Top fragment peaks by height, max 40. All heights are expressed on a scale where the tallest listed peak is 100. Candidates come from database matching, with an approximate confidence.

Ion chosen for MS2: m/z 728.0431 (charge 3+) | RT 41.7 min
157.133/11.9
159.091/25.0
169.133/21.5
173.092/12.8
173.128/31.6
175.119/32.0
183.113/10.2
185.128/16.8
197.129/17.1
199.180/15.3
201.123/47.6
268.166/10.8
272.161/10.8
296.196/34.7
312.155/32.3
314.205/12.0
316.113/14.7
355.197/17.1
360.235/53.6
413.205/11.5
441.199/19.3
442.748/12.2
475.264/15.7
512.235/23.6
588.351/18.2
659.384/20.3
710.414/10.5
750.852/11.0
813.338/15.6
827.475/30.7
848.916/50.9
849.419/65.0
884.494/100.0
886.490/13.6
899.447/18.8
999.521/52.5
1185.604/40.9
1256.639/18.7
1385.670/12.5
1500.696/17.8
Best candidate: LSLATPVDEAWDGPAALDGKR
Est. probability: 0.99
Mods: none; Calculated monoisotopic mass: 2181.1066 Da; Precursor mass error: +0.4 ppm; Backbone bonds with an ion: 16 of 20; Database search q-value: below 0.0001; Precursor neutral mass: 2181.107 Da
Interpreted peaks: 157.133 int(LA-CO); 159.091 imm(W); 169.133 int(PV-CO); 173.092 int(AT); 173.128 a2; 175.119 y1; 183.113 b2-H2O; 185.128 int(LA); 197.129 int(PV); 201.123 b2; 272.161 int(SLA); 296.196 b3-H2O; 312.155 int(PVD); 314.205 b3; 316.113 int(DEA); 360.235 y3; 413.205 int(TPVD); 441.199 int(PVDE); 442.748 y9²⁺; 475.264 y4; 512.235 int(PVDEA); 588.351 y5; 659.384 y6; 750.852 y14²⁺; 827.475 y8; 848.916 y16²⁺; 849.419 y16²⁺ iso1; 884.494 y9; 899.447 y17²⁺; 999.521 y10; 1185.604 y11; 1256.639 y12; 1385.670 y13; 1500.696 y14

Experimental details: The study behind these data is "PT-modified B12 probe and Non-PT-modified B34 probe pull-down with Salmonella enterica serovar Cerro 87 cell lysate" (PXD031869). Sample organism: Salmonella enterica subsp. enterica serovar Cerro. Recorded for this sample: strain: Cerro 87; material: cell lysate pull-down; medium: LB; treatment: PT-modified DNA probe B12 pull-down. Peptides were generated by digestion with trypsin. Measured on Q Exactive.